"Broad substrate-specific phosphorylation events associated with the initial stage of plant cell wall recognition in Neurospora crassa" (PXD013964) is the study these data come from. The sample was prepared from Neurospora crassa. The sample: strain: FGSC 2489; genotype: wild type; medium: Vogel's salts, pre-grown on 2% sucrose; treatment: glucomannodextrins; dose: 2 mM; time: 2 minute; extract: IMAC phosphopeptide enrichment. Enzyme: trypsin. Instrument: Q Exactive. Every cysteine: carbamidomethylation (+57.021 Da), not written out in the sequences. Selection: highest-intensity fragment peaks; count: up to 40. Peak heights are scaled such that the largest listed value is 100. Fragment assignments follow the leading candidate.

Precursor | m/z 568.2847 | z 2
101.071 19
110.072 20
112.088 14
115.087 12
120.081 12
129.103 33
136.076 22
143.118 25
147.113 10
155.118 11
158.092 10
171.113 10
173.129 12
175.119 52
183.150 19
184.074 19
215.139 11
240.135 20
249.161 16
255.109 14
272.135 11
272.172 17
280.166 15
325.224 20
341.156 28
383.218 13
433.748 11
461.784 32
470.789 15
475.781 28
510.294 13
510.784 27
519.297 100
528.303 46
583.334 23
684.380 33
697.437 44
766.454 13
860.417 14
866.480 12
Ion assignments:
parent-H3PO4++ 519.297
y1 175.119
y6 697.437
y8-H3PO4++ 461.784
b3-H3PO4 341.156
y2 272.172
b2-NH3 255.109
imm R-NH3 112.088
y7-H3PO4 766.454
b2 272.135
y1-NH3 158.092
Match: DRS(ph)PLSKPR
Certainty: very high
Elemental formula: C44H79N16O17P | Theoretical neutral mass: 1134.5547 Da | Mass error: +0.2 ppm | Bonds covered: 4 of 8 | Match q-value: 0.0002 | Protein match: KH domain-containing protein (NCU01665, V5IQ47) | Residues: 46-54 | Taxon: Neurospora crassa | Precursor neutral mass: 1134.555 Da | Residues the ladder does not order: D1-R2, P4-K7